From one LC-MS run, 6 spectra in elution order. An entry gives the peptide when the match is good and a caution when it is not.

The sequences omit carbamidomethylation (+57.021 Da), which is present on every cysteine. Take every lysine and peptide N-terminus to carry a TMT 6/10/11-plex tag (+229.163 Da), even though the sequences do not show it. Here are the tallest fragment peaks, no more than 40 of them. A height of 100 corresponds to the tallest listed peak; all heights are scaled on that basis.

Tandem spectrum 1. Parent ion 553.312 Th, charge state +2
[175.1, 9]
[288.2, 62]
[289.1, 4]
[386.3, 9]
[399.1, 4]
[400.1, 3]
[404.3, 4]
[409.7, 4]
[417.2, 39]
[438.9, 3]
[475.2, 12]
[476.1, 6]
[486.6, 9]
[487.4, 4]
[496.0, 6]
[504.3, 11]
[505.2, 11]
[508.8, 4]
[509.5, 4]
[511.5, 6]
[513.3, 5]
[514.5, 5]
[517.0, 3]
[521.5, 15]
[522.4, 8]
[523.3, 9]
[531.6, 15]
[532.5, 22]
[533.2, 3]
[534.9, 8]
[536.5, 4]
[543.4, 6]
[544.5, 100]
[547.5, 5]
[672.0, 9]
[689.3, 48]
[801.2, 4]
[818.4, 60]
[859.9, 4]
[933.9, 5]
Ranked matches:
  RTSDEIR (90%)
Intensity explained: 61%
Order not shown by the fragments: S3-D4
Fragment matches: y1 at 175.1 | y2 at 288.2 | b1 at 386.3 | b5^2+ at 409.7 | y3 at 417.2 | b2 at 487.4 | precursor-H2O^2+ at 544.5 | b4 at 689.3 | b5 at 818.4

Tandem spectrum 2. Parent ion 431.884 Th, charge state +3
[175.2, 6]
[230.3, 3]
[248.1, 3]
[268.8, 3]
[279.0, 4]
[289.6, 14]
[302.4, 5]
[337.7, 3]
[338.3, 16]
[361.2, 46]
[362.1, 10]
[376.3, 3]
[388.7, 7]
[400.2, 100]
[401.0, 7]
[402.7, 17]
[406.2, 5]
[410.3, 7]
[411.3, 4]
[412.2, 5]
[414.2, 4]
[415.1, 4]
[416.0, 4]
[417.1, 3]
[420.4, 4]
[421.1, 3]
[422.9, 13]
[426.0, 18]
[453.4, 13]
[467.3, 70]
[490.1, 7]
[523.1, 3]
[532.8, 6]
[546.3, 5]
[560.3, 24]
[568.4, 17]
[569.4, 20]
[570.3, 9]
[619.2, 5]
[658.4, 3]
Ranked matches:
  SSRDEEWR (80%)
  something else (20%)
Fragment matches: y1 at 175.2 | b4^2+ at 338.3 | y2 at 361.2 | y2 iso1 at 362.1 | a2 at 376.3 | b5^2+ at 402.7 | precursor-H2O^3+ at 426.0 | b6^2+ at 467.3 | y3 at 490.1 | b3 or b7^2+ at 560.3 | y4 at 619.2

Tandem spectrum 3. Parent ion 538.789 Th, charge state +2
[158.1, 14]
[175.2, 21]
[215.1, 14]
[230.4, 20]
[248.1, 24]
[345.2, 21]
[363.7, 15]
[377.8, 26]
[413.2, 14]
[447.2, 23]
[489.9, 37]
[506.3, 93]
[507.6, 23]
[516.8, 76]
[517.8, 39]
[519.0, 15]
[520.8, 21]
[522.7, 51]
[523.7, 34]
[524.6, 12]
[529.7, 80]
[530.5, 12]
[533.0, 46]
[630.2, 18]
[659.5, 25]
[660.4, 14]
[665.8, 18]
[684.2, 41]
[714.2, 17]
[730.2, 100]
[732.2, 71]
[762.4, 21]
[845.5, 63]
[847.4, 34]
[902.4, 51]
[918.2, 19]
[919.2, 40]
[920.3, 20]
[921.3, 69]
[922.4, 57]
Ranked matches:
  GCSPTLGR (40%)
  something else (60%)
Fragment matches: y1-NH3 at 158.1 | y1 at 175.2 | y3 at 345.2 | b2 at 447.2 | a3 at 506.3 | precursor-H2O^2+ at 529.7 | y6 at 630.2 | b5-H2O at 714.2 | b5 at 732.2 | b6 at 845.5 | b7 at 902.4

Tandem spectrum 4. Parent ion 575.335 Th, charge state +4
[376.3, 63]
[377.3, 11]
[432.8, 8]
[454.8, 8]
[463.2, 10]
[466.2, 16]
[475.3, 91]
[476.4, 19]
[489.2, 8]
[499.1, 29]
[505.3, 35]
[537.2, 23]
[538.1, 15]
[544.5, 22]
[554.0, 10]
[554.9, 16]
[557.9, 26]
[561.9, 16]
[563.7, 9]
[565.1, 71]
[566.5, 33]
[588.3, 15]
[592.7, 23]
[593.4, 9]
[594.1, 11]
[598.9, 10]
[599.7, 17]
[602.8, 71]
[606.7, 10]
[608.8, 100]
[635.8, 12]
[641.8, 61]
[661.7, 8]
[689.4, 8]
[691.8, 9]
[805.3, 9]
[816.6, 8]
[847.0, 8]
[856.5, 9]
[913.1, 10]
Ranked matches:
  AWGHLNPHPGVVDTLVK (75%)
  something else (25%)
Fragment matches: y1 at 376.3 | y1 iso1 at 377.3 | b10^3+ at 432.8 | b6^2+ at 454.8 | b11^3+ at 466.2 | y2 at 475.3 | y2 iso1 at 476.4 | b3 at 544.5 | y3 at 588.3 | b15^3+ at 608.8 | b16^3+ at 641.8 | b13^2+ at 805.3 | b14-H2O^2+ at 847.0

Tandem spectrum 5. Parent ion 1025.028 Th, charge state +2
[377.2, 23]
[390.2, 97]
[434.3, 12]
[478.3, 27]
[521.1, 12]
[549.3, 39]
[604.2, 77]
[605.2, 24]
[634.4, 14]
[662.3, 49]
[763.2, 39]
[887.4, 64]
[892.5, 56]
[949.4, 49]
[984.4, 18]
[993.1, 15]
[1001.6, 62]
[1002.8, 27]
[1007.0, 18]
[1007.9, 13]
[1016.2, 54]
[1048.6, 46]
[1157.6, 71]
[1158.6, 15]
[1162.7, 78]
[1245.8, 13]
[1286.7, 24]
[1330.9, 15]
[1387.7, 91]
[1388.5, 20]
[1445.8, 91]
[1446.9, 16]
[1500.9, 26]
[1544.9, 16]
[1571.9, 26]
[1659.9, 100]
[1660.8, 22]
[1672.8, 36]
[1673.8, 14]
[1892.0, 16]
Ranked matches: not identified

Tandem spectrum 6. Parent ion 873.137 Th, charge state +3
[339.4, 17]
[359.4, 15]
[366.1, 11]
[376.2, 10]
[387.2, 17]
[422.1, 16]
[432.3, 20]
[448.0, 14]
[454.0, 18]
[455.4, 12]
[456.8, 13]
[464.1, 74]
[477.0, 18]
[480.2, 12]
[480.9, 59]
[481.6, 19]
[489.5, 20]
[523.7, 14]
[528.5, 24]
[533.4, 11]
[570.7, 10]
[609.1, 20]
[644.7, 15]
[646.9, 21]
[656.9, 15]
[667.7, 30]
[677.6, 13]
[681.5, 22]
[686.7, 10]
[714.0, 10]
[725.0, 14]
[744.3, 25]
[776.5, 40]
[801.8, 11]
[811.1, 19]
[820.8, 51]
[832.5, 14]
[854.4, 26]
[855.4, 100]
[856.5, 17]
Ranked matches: no peptide assigned

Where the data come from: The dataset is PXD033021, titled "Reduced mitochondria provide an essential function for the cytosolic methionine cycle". This one is from Paratrimastix pyriformis. Experimental condition: material: cells; tmt channels: differential centrifugation subcellular fractions (LOPIT). The proteins were cleaved with trypsin. MS instrument: Orbitrap Fusion | fragmentation: CID. Low-resolution MS/MS; allow 0.5 m/z on fragment masses.